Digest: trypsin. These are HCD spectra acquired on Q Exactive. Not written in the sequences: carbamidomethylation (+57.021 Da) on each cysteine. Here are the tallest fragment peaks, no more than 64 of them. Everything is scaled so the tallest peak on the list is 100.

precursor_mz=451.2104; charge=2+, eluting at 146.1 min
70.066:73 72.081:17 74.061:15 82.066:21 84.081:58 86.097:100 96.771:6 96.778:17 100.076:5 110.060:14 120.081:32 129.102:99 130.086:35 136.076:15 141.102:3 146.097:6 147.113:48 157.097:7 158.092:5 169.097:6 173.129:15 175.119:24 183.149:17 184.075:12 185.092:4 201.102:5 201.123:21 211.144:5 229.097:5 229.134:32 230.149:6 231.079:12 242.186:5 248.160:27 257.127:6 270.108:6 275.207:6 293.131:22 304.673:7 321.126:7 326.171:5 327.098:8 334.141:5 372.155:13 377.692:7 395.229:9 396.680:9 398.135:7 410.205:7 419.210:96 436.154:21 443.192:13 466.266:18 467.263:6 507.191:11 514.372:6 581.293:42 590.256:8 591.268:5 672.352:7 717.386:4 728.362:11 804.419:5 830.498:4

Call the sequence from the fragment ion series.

With a charge of 2+, the precursor at m/z 451.2104 amounts to 900.406 Da as a neutral molecule.

y series read C-terminus first; origin at water plus a proton (19.018):
y1 147.113: +128.095 = K
y2 248.160: +101.047 = T
y3 395.229: +147.069 = F
y4 466.266: +71.037 = A
y5 581.293: +115.027 = D
y6 728.362: +147.069 = F
Subtracting the last y ion from MH+: 173.05 = M with the terminal +42.01

The b-ion series, read from the N-terminus, with a start of 1.007 (one proton):
b ion 321.126: +320.119 = a stretch that the mass alone does not identify
b ion 436.154: +115.028 = D
b ion 507.191: +71.037 = A
From: last b ion; to: whole peptide (MH+ - H2O); difference: 376.21 = a stretch that the mass alone does not identify

With a calculated mass of 900.405 Da, [+42.0106]-MFDAFTK is the matched peptide.

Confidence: 99%
Labelled peaks: 129.102 y1-H2O, 84.081 immonium K-NH3, 147.113 y1, 581.293 y5, 130.086 y1-NH3, 120.081 immonium F, 248.160 y2, 293.131 a2, 436.154 b3, 466.266 y4, 74.061 immonium T, 507.191 b4, 728.362 y6, 395.229 y3, 321.126 b2, 230.149 y2-H2O, 334.141 int. FDA